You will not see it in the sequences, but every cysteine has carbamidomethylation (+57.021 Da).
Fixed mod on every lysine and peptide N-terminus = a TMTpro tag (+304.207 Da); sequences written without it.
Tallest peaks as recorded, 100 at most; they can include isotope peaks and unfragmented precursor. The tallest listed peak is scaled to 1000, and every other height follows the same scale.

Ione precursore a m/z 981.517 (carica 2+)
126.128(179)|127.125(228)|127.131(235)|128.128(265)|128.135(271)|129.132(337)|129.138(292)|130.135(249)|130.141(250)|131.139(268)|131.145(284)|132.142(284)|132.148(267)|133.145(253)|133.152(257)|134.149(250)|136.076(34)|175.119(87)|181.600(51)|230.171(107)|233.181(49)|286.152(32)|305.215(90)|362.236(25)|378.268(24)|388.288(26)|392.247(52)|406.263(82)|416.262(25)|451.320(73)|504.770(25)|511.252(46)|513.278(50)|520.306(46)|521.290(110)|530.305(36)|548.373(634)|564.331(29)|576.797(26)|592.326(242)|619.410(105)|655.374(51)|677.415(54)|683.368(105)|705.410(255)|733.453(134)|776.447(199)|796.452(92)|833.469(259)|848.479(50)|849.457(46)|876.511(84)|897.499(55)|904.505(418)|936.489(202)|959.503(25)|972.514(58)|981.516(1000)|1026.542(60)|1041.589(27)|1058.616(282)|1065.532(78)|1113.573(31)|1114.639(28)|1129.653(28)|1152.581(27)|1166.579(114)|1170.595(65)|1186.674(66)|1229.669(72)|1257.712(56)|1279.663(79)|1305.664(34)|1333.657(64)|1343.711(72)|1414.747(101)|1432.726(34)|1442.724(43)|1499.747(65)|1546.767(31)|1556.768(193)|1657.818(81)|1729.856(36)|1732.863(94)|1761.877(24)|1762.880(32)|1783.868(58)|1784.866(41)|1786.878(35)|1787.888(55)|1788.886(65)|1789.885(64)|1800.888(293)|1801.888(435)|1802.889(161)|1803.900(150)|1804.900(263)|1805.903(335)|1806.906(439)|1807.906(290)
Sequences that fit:
#1 TGGYLTESGYVNLQR	0.99
Modified residues: only the fixed ones
Calculated mass: 1961.0179 Da
Matched intensity: 52%
Cleavages seen: 13 of 14
Protein: 5'-3' exoribonuclease 2 (Xrn2, Q9DBR1)
Location: 374-388
Precursor neutral mass: 1961.019 Da
Fragment annotation: precursor++ 981.516, tag reporter 129.132, tag reporter 129.138, tag reporter 132.142, tag reporter 131.145, tag reporter 128.135, tag reporter 131.139, tag reporter 132.148, tag reporter 128.128, tag reporter 133.152, tag reporter 133.145, tag reporter 130.141, tag reporter 134.149, tag reporter 130.135, tag reporter 127.131, tag reporter 127.125, y_8 936.489, y_14 1556.768, tag reporter 126.128, y_10 1166.579, b_4 683.368, b_5 796.452, whole tag 305.215, y_1 175.119, b_1 406.263, y_11 1279.663, y_9 1065.532, y_13 1499.747, b_9 1170.595, b_10 1333.657, b_7 1026.542, precursor-H2O++ 972.514, b_6 897.499, a_4 655.374, y_4-NH3 513.278, y_7 849.457, b_3 520.306, y_12 1442.724, y_4 530.305, a_10 1305.664, Imm-Y 136.076, b_11 1432.726, y_2-NH3 286.152, b_8 1113.573, b_12 1546.767, b_9-H2O 1152.581, y_3 416.262, a_1 378.268

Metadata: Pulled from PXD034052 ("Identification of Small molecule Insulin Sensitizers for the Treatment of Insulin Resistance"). The sample analysed here came from Mus musculus. Protein cleavage by trypsin. Note that the data were acquired on Orbitrap Eclipse with HCD fragmentation.